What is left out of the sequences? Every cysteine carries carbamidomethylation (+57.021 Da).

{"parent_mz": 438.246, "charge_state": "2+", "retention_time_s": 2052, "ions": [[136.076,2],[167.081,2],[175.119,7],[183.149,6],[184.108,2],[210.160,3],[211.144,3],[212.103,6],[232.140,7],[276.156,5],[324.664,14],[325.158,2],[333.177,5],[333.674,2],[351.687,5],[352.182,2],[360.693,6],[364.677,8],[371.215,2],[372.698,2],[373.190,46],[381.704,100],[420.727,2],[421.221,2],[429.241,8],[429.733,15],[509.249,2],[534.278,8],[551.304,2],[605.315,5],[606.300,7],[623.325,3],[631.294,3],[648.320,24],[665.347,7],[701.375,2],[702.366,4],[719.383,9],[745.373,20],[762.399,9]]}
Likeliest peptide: LPNYRGR
Certainty: 98%
Molecular formula: C38H62N14O10
Explained intensity: 81%
Bond coverage: 5 of 6
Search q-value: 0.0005
Measured neutral mass: 874.477 Da
Termini: one end was not made by the enzyme
Assignments: 175.119 is y1; 232.140 is y2; 551.304 is y4; 276.156 is y4++; 665.347 is y5; 333.177 is y5++; 762.399 is y6; 381.704 is y6++; 211.144 is b2; 701.375 is b6; 371.215 is y3-NH3; 534.278 is y4-NH3; 648.320 is y5-NH3; 324.664 is y5-NH3++; 745.373 is y6-NH3; 373.190 is y6-NH3++; 183.149 is a2; 429.241 is prec-H2O++; 429.733 is prec-NH3++; 184.108 is int(PN-CO); 212.103 is int(PN); 136.076 is imm. Y

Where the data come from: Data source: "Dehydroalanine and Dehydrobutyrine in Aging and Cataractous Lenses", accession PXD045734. The sample material stems from Homo sapiens. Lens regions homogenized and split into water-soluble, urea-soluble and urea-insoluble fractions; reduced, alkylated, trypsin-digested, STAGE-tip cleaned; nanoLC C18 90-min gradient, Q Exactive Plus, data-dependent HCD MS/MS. Conditions of this sample: material: lens fiber cells; extract: urea-insoluble fraction; lens region: outer nucleus. The proteins underwent trypsin digestion. Dissociation method: HCD.